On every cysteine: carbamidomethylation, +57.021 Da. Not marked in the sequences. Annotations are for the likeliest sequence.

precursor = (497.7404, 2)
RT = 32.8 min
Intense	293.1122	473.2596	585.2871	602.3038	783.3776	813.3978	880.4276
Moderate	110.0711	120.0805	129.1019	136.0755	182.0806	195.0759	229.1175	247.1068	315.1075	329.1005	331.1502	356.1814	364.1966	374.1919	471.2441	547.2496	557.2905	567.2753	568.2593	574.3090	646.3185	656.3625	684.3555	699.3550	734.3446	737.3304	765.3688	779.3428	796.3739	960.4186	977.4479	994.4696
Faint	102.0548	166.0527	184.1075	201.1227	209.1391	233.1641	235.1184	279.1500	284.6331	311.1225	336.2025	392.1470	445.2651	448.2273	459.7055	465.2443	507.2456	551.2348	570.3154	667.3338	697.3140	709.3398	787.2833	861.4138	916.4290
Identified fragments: 182.0806 is y1 +Y, 311.1225 is y2 +E, 547.2496 is y4 +HV, 646.3185 is y5 +V, 783.3776 is y6 +H, 880.4276 is y7 +P, 448.2273 is b4, 585.2871 is b5 +H, 684.3555 is b6 +V, 813.3978 is b7 +E, 293.1122 is y2-H2O, 765.3688 is y6-H2O, 195.0759 is b2-NH3, 331.1502 is b3-H2O, 567.2753 is b5-H2O, 568.2593 is b5-NH3, 284.6331 is b5-NH3(2+), 667.3338 is b6-NH3, 796.3739 is b7-NH3, 184.1075 is a2, 557.2905 is a5, 656.3625 is a6, 994.4696 is parent, 201.1227 is internal-VE-CO, 229.1175 is internal-VE, 235.1184 is internal-PH, 336.2025 is internal-VHV, 374.1919 is internal-HVH, 465.2443 is internal-VHVE, 471.2441 is internal-PHVH, 473.2596 is internal-HVHV, 570.3154 is internal-PHVHV, 699.3550 is internal-PHVHVE, 102.0548 is imm. E, 110.0711 is imm. H, 136.0755 is imm. Y
Match: NPHVHVEY (near certain)
Precursor error: -0.6 ppm
Share of listed intensity explained: 68%
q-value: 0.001
Measured neutral mass: 993.466 Da
Residues whose order the peaks leave open: none

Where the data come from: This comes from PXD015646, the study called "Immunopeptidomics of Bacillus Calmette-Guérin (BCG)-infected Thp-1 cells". Sample details: organism: Homo sapiens infected with Mycobacterium bovis BCG; strain: THP-1; material: macrophage-like cells (PMA-differentiated); treatment: infection with BCG-GFP; extract: HLA class I-bound peptides (W6/32 immunoprecipitation); fraction: pooled even HPLC fractions. No digest: the peptides were measured without adding a protease. The experiment used Orbitrap Fusion Lumos as its mass spectrometer.